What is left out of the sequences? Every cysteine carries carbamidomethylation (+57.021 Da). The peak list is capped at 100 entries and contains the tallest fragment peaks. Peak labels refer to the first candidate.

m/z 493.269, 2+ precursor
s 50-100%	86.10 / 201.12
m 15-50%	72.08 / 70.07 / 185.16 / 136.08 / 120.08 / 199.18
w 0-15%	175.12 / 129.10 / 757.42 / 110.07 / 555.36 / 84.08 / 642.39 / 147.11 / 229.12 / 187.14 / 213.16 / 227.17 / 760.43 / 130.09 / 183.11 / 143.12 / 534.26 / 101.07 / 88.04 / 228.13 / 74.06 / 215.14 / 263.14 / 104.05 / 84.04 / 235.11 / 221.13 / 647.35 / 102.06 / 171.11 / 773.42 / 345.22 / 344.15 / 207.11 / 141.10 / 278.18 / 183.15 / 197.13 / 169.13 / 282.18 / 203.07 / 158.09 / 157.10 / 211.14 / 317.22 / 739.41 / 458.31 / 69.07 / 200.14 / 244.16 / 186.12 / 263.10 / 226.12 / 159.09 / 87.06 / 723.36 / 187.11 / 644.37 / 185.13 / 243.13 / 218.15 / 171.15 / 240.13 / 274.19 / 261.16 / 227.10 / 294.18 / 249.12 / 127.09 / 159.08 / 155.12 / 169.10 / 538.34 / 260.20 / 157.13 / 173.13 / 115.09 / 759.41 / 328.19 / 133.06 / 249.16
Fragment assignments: 86.10 (L/I immonium), 201.12 (a2), 72.08 (V immonium), 70.07 (P immonium), 175.12 (y1), 757.42 (y7), 555.36 (y5), 642.39 (y6), 229.12 (b2), 143.12 (internal AV-CO), 88.04 (a1), 171.11 (internal AV), 345.22 (y3), 344.15 (b3), 278.18 (y5²⁺), 183.15 (internal PL-CO), 282.18 (internal PLA), 203.07 (internal DS), 158.09 (y1-NH3), 211.14 (internal PL), 739.41 (y7-H2O), 458.31 (y4), 185.13 (internal LA), 274.19 (y2), 538.34 (y5-NH3), 157.13 (internal LA-CO), 328.19 (y3-NH3)
Leading candidate: DLDSPLAVR, probability 0.99
Mods: none | Theoretical neutral mass: 984.5240 Da | Cleavages seen: 7 of 8 | Precursor neutral mass: 984.523 Da | Order taken from the database: D1-L2

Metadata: The sample: organism: human gut metagenome; material: feces. Enzyme: trypsin. The mass spectrometer used for acquisition was Q Exactive HF.